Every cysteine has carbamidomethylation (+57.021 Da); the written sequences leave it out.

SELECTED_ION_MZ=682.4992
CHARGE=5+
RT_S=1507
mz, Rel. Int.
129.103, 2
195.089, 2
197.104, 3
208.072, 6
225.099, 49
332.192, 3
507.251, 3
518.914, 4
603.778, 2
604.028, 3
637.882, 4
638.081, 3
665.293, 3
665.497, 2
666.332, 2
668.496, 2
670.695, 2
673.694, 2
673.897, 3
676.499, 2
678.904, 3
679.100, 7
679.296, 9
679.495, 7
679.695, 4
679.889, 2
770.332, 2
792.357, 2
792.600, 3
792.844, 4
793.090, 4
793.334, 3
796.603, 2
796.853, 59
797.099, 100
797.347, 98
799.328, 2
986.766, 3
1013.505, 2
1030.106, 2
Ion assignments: y3 (332.192), y9 (1013.505), y9++ (507.251), y14+++ (518.914), y28+++ (986.766), b2 (225.099), b22+++ (770.332), b23+++ (799.328), y1-H2O (129.103), a2 (197.104), parent-H2O^5 (678.904), parent-NH3^5 (679.100), parent-NH3^5 isotope (679.296), parent-NH3^5 2nd isotope (679.495), parent-NH3^5 3rd isotope (679.695)
Possible identities:
* SHPEDGSASEGEKEGNNESHMVSPPEKDDGQK (confidence 60%)
Precursor neutral mass: 3407.460 Da

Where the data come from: Biological source: Homo sapiens. Cleaved with trypsin. Fragmented by HCD.